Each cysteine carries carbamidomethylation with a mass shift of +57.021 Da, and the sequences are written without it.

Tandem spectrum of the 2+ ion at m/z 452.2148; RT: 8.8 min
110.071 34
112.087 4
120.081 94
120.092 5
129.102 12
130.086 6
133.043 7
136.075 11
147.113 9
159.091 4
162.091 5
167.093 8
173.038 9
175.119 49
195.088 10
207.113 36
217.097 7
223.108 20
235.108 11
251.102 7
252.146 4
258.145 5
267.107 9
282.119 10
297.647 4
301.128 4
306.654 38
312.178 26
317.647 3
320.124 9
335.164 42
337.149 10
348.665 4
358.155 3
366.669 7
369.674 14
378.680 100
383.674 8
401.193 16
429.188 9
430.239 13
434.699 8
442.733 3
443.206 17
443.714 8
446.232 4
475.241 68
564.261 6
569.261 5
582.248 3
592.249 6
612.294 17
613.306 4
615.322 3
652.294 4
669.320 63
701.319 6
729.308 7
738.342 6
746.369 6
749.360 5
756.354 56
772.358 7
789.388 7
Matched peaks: 110.07: imm H | 112.09: imm R-NH3 | 120.08: imm F | 136.08: imm Y | 167.09: int(GH-CO) | 175.12: y1 | 195.09: int(GH) | 207.11: a2 | 217.10: b2-H2O | 235.11: b2 | 282.12: int(SGH) | 301.13: int(HY) | 306.65: y4 2+ | 312.18: y2 | 335.16: y5 2+ | 369.67: y6-H2O 2+ | 378.68: y6 2+ | 401.19: a4 | 429.19: b4 | 443.21: precursor-H2O 2+ | 475.24: y3 | 592.25: b5 | 612.29: y4 | 652.29: y5-NH3 | 669.32: y5 | 701.32: a6 | 729.31: b6 | 738.34: y6-H2O | 756.35: y6
Possible identities:
  FSGHYHR | confident, 99%
Formula: C41H54N14O10
Explained intensity: 77%
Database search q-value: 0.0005
Organism: Homo sapiens
Measured neutral mass: 902.415 Da
Peptide ends: one end was not made by the enzyme
Stretches of unproven order: none

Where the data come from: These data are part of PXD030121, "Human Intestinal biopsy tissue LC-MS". The origin of the sample is Homo sapiens. Sample details: material: colon biopsy tissue; clinical group: severe ulcerative colitis; treatment: none (no infliximab history). The protein sample was treated with trypsin for digestion. The instrument was Orbitrap Exploris 480, and the fragmentation method was HCD.